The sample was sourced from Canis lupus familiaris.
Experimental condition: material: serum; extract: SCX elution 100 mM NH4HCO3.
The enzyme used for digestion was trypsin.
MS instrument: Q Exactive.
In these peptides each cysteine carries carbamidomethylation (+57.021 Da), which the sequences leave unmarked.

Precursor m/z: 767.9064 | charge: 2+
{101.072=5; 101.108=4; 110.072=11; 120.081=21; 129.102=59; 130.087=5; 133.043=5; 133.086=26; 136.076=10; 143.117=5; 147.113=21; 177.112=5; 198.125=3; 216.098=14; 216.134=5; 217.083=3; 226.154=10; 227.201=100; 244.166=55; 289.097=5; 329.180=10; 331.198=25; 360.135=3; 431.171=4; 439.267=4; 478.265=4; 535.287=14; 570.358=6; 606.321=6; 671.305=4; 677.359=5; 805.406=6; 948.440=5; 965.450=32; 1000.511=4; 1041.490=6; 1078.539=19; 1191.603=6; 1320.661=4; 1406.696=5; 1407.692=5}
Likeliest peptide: KSQLICQAAGFSPK, 99%
PTMs: only the fixed ones; Formula: C67H111N19O20S; Error: +0.6 ppm; Matched intensity: 68%; Backbone bonds with an ion: 13 of 13; Observed mass: 1533.798 Da
Fragment ions:
- 101.072: imm Q
- 101.108: a1
- 120.081: imm F
- 129.102: y1-18
- 130.087: y1-17
- 133.043: imm C(cam)
- 147.113: y1
- 198.125: b2-18
- 216.098: internal SQ
- 216.134: b2
- 226.154: y2-18
- 244.166: y2
- 289.097: internal CQ
- 329.180: internal SQL
- 331.198: y3
- 360.135: internal CQA
- 431.171: internal CQAA
- 439.267: b4-18
- 478.265: y4
- 535.287: y5
- 570.358: b5
- 606.321: y6
- 677.359: y7
- 805.406: y8
- 948.440: y9-17
- 965.450: y9
- 1000.511: b9
- 1078.539: y10
- 1191.603: y11
- 1406.696: y13
- 1407.692: y13 M+1